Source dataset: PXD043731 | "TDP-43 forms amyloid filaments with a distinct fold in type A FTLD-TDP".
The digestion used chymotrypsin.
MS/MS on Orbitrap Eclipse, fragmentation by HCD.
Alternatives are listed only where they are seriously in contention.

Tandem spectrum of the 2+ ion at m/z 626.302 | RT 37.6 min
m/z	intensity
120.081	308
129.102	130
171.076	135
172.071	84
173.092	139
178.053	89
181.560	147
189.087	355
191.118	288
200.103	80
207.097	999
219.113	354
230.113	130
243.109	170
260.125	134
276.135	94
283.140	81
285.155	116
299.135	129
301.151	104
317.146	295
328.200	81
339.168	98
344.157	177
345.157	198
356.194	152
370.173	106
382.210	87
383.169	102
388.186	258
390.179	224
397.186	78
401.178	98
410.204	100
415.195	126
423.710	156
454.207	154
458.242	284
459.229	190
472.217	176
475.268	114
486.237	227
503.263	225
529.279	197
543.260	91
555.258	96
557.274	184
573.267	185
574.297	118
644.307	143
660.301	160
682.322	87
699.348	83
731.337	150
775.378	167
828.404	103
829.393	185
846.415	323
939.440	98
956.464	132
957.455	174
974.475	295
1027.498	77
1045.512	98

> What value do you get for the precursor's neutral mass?
It comes to 1250.589 Da, via (m/z − 1.00728) × 2.

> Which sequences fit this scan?
FAGNLASGGAAGATS (99%)

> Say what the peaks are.
ion	m/z
y2	207.097
b2	219.113
b3	276.135
b4	390.179
b5	503.263
b6	574.297
b9	775.378
b10	846.415
b12	974.475
b13	1045.512
y2-H2O	189.087
y3-H2O	260.125
y4-H2O	317.146
y5-H2O	388.186
y8-H2O	573.267
y9-H2O	660.301
y10-H2O	731.337
b5-NH3	486.237
b6-NH3	557.274
b7-NH3	644.307
b10-H2O	828.404
b10-NH3	829.393
b12-H2O	956.464
b12-NH3	957.455
b13-H2O	1027.498
a2	191.118
a5	475.268
GN internal	172.071
AT internal	173.092
GAA internal	200.103
GAT internal	230.113
AGN internal	243.109
GNL internal	285.155
AGAT internal	301.151
AGNL internal	356.194
imm. F	120.081